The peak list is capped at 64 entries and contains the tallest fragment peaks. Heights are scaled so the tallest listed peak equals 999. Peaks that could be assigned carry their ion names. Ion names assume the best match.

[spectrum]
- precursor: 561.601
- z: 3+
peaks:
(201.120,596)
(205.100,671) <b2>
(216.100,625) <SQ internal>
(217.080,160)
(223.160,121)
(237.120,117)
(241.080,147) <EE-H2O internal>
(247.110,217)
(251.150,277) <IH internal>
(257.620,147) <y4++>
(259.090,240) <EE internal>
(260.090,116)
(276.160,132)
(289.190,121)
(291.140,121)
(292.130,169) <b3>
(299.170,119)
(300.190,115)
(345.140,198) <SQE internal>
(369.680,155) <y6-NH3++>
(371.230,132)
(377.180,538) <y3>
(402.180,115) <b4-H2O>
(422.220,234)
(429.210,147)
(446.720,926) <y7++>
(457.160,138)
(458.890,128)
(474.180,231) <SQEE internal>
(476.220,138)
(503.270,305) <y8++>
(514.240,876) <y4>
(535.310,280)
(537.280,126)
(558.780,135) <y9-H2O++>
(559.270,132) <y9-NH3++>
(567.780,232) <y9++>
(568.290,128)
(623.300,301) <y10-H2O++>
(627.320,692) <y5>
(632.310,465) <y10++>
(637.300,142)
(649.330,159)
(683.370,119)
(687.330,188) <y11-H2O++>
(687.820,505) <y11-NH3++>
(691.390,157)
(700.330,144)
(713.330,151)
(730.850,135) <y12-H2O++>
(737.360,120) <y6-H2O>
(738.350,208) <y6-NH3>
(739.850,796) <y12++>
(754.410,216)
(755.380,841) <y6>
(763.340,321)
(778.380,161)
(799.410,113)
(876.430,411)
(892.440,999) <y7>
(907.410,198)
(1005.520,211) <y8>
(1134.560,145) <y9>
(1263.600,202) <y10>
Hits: {"GFSQEEIHQLHSDR": "99%"}
Molecular formula: C71H107N23O25 | Monoisotopic mass: 1681.7808 Da | Share of listed intensity explained: 68% | From protein: Alpha-methylacyl-CoA racemase (Amacr, P70473) | Measured neutral mass: 1681.781 Da | Specificity: one end was not made by the enzyme

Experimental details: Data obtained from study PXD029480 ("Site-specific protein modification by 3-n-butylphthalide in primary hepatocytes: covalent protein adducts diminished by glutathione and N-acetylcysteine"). The sample comes from Rattus norvegicus. The proteins had been digested by trypsin. Analysis was carried out on Q Exactive HF-X.